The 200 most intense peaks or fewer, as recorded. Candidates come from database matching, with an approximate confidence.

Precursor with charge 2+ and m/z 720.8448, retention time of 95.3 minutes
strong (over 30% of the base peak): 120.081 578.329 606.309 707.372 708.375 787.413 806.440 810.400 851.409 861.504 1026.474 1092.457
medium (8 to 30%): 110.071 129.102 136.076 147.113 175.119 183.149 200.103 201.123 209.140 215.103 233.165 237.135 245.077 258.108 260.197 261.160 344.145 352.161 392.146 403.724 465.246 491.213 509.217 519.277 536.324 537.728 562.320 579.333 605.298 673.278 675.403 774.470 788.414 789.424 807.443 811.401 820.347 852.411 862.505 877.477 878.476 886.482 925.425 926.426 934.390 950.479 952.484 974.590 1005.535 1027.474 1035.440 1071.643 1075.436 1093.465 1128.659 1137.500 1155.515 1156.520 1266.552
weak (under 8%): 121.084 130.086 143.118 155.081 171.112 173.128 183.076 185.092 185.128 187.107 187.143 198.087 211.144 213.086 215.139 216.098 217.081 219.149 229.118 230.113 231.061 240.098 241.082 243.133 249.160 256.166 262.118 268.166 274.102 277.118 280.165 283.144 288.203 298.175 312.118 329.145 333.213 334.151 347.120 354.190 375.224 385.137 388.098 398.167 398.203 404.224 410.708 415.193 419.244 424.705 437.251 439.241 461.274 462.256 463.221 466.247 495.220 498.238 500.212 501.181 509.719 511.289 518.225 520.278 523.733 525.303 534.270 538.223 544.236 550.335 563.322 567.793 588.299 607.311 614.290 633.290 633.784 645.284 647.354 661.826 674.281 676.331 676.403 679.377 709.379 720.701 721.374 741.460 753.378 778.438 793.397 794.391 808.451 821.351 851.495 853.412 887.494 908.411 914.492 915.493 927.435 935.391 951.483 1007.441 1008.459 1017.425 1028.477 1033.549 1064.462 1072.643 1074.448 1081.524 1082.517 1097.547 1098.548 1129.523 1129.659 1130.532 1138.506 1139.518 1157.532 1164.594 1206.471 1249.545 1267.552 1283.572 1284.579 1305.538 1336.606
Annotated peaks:
y(1) 175.119
y(2) 288.203
y(3) 419.244
y(4) 534.270
y(5) 647.354
y(6) 794.391
y(7) 851.409
y(8) 950.479
y(9) 1097.547
b(2) 215.103
b(3) 344.145
b(4) 491.213
y(7)-CH4SO 787.413
y(8)-CH4SO 886.482
y(9)-CH4SO 1033.549
a(2) 187.107
a(4) 463.221
imm F 120.081
imm F iso1 121.084
y(7)-CH4SO iso1 788.414
y(7)-CH4SO iso2 789.424
y(7) iso1 852.411
y(7) iso2 853.412
y(8) iso1 951.483
y(9) iso1 1098.548
Proposed peptide: VDEFVGM(+15.99)LDMIR
Match confidence: 0.98
Modifications: oxidation on M7; Calculated mass: 1439.6789 Da; Mass error: -2.7 ppm; Cleavages seen: 10 of 11; Protein match: Biogenesis of lysosome-related organelles complex 1 subunit 4 (Bloc1s4, Q8VED2); Precursor neutral mass: 1439.675 Da
Looks chimeric with: REEEEFNTGPLSVLTQSVK [z=3] - y(1) 147.113, y(3) 333.213, b(3) 415.193, y(4) 461.274, b(4) 544.236, y(5) 562.320, b(5) 673.278, y(6) 675.403, y(7) 774.470, b(6) 820.347, y(8) 861.504, b(7) 934.390, y(9) 974.590, b(8) 1035.440, y(10) 1071.643, b(9) 1092.457, y(11) 1128.659

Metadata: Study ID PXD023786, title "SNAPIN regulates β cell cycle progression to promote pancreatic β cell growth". In terms of species, the sample is from Mus musculus. The peptides result from digestion with trypsin. Measured on Orbitrap Fusion Lumos (HCD).